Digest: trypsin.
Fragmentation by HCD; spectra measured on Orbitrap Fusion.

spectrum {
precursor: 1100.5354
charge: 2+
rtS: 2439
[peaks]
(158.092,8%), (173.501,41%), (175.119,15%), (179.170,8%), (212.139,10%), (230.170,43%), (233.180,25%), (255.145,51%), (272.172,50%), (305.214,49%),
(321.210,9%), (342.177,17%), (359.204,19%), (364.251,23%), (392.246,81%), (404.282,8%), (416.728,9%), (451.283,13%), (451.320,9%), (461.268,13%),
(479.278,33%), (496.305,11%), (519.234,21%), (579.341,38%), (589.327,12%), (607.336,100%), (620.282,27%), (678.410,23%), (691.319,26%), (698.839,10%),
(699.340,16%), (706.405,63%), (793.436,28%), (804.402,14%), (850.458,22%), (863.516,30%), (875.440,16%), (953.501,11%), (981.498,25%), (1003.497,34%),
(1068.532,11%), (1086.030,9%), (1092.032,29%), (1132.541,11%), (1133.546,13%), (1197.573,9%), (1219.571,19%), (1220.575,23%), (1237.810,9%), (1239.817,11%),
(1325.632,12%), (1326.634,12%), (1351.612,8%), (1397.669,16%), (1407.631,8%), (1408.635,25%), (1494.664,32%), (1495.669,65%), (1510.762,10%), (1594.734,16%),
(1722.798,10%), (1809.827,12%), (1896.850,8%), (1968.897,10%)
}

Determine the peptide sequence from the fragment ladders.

Precursor m/z 1100.5354, charge 2+, neutral mass 2199.056 Da.

y series, reading in from the C-terminus, initial value water plus a proton (19.018):
y1 175.119: +156.101 = R
y2 272.172: +97.053 = P
y3 359.204: +87.032 = S
y4 519.234: +160.030 = C(+57.02)
y5 620.282: +101.048 = T
y6 691.319: +71.037 = A
y7 804.402: +113.083 = L/I
y8 875.440: +71.038 = A
y9 1003.497: +128.057 = Q
y10 1132.541: +129.044 = E
y11 1219.571: +87.030 = S
y13 1407.631: +188.060 = tentatively G + M, or S + T, order unknown
y14 1494.664: +87.033 = S
Subtract the last y ion from the whole peptide (MH+): 705.40 = an unread stretch

b ladder, read from the N-terminal end, beginning with a proton (1.007):
b1 392.246: +391.239 = S with the terminal +304.21
b2 479.278: +87.032 = S
b3 607.336: +128.058 = Q
b4 706.405: +99.069 = V
b5 793.436: +87.031 = S
b6 850.458: +57.022 = G
b7 981.498: +131.040 = M
b8 1068.532: +87.034 = S
b9 1197.573: +129.041 = E
b10 1325.632: +128.059 = Q

Calculated mass 2199.058 Da; matched peptide [TMTpro]-SSQVSGMSEQALATC[Carbamidomethyl]SPR. Note that the steps do not separate L from I.

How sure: confident, 99%
Peak identities: 607.34 is b3 | 392.25 is b1 | 706.41 is b4 | 255.15 is y2-NH3 | 272.17 is y2 | 305.21 is intact tag | 579.34 is a3 | 1003.50 is y9 | 479.28 is b2 | 1494.66 is y14 | 1092.03 is p-NH3²⁺ | 793.44 is b5 | 620.28 is y5 | 691.32 is y6 | 981.50 is b7 | 1220.58 is y11 M+1 | 678.41 is a4 | 364.25 is a1 | 850.46 is b6 | 519.23 is y4 | 359.20 is y3 | 1219.57 is y11 | 342.18 is y3-NH3 | 875.44 is y8 | 175.12 is y1 | 804.40 is y7 | 451.28 is a2 | 461.27 is b2-H2O | 1133.55 is y10 M+1 | 589.33 is b3-H2O | 1326.63 is b10 M+1 | 1325.63 is b10 | 953.50 is a7 | 1068.53 is b8 | 1132.54 is y10 | 1197.57 is b9 | 1407.63 is y13 | 158.09 is y1-NH3